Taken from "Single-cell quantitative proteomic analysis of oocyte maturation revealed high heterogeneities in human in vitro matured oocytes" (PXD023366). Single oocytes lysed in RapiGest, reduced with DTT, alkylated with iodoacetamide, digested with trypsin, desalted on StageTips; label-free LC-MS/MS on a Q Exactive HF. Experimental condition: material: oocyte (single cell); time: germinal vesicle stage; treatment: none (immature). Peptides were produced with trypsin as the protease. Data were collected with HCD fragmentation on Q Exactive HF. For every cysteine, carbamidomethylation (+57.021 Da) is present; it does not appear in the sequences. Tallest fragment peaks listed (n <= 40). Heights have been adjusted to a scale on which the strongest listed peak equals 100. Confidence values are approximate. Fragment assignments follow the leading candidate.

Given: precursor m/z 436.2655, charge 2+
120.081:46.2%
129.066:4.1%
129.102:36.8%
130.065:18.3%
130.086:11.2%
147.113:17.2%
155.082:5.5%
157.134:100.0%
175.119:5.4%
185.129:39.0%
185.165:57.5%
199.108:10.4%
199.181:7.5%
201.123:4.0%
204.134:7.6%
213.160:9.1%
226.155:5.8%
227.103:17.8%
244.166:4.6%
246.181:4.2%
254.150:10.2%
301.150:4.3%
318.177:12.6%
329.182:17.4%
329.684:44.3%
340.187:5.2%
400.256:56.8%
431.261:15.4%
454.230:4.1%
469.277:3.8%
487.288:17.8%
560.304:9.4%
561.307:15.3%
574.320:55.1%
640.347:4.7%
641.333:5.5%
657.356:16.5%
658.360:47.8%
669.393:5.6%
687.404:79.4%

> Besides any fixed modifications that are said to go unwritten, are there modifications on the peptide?
No, none.

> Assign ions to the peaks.
m/z 147.11: y1 +K
m/z 246.18: y2 +V
m/z 400.26: y4 +PG
m/z 487.29: y5 +S
m/z 574.32: y6 +S
m/z 687.40: y7 +L
m/z 185.13: b2 +AL
m/z 129.10: y1-H2O
m/z 130.09: y1-NH3
m/z 469.28: y5-H2O
m/z 669.39: y7-H2O
m/z 157.13: a2
m/z 155.08: int. PG
m/z 201.12: int. LS
m/z 254.15: int. PGV

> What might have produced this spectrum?
ALLSSPGVK
Certainty: near certain

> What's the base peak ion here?
For m/z 157.134, the assignment is a2: the first 2 residues (AL), charge 1+, minus CO.

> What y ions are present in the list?
y1, y2, y4, y5, y6 and y7.

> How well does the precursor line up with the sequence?
The mass error is -1.2 ppm, as the calculated m/z is 436.2660.

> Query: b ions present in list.
b2.